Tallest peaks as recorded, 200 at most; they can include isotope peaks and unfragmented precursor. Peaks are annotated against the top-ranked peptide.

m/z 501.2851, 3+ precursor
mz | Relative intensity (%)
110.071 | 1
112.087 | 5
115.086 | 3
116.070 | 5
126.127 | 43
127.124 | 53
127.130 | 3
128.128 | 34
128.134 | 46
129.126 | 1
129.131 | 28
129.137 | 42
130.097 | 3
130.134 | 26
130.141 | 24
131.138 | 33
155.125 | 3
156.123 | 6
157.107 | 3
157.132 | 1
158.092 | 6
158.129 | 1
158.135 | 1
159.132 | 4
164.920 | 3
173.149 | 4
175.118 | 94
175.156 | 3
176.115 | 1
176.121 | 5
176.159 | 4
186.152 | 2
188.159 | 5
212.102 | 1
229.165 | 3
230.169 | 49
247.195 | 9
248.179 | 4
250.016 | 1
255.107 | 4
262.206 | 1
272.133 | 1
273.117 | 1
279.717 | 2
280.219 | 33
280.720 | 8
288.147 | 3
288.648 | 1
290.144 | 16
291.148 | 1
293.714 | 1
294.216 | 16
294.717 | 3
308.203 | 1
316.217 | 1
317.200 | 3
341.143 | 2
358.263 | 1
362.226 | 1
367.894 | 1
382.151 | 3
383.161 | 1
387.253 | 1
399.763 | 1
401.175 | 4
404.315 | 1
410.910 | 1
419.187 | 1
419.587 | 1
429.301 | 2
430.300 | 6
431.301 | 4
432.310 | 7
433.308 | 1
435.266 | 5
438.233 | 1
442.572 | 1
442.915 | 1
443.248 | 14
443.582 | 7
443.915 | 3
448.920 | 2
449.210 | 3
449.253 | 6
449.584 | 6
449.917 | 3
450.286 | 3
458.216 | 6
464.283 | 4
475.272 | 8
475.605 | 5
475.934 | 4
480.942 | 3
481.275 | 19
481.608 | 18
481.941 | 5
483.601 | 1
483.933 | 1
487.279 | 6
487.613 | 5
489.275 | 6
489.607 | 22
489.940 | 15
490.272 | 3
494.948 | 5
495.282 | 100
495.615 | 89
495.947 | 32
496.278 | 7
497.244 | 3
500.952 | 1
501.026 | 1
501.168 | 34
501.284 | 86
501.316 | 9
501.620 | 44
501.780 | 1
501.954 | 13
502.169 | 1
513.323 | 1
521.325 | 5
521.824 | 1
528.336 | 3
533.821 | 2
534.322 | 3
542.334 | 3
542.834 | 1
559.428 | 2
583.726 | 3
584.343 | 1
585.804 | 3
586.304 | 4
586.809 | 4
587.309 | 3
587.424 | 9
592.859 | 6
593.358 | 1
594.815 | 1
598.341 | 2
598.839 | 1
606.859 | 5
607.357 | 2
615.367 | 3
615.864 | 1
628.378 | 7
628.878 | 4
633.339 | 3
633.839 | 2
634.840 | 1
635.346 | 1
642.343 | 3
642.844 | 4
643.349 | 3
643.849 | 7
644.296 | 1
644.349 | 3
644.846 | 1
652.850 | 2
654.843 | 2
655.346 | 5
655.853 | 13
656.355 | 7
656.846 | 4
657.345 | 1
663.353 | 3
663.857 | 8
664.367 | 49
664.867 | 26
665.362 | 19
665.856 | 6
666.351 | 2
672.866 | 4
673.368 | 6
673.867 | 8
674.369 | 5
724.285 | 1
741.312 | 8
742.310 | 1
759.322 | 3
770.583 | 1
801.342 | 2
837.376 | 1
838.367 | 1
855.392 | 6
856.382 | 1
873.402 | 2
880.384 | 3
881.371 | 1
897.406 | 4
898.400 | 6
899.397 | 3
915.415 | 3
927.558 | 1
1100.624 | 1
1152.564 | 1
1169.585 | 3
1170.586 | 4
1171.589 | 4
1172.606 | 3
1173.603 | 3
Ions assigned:
R-17 immonium 112.087
reporter ion 126.127
reporter ion 127.124
reporter ion 127.130
reporter ion 128.128
reporter ion 128.134
reporter ion 129.126
reporter ion 129.131
reporter ion 129.137
reporter ion 130.134
reporter ion 130.141
reporter ion 131.138
y1-18 157.107
y1-17 158.092
y1 175.118
y1 iso1 176.121
PGG internal 212.102
tag ion 230.169
y2-18 272.133
y2-17 273.117
y4^2+ 288.147
y4^2+ iso1 288.648
y2 290.144
y2 iso1 291.148
b1^2+ 294.216
b1^2+ iso1 294.717
PGGE internal 341.143
b4^2+ 399.763
y3-18 401.175
y3 419.187
y8-18^2+ 449.210
y8^2+ 458.216
b5^2+ 464.283
precursor-18^3+ 495.282
precursor-18^3+ iso1 495.615
precursor-18^3+ iso2 495.947
precursor-18^3+ iso3 496.278
PGGER internal 497.244
precursor^3+ 501.284
precursor^3+ iso1 501.620
precursor^3+ iso2 501.954
b6-17^2+ 533.821
b6^2+ 542.334
b6^2+ iso1 542.834
a1 559.428
b1 587.424
b7-17^2+ 598.341
b7-17^2+ iso1 598.839
b7^2+ 606.859
b7^2+ iso1 607.357
b8-17^2+ 655.853
b8-17^2+ iso1 656.355
b8^2+ 664.367
b8^2+ iso1 664.867
y7-17 801.342
y8-18 897.406
y8-17 898.400
y8-17 iso1 899.397
y8 915.415
b5 927.558
Top candidate: [TMT6plex]-K[TMT6plex]PGGEREDR, probability 0.99
Elemental formula: C57[13C]8H110N18[15N]2O20
Calculated monoisotopic mass: 1500.8414 Da
Error: -5.3 ppm
Matched intensity: 65%
Cleavages seen: 6 of 8
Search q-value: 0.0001
From protein: Nucleolar transcription factor 1 (Ubtf, P25976)
Protein positions: 470-478

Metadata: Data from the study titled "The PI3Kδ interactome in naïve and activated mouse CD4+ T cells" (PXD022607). This sample is of Mus musculus origin. The sample: material: CD4+ T cell blasts; extract: streptavidin affinity purification; mixed: p110δ-AviTag vs control pull-down, unstimulated vs TCR-stimulated. Proteolytic enzyme: trypsin. The spectra come from Q Exactive Plus, and fragmentation was by HCD.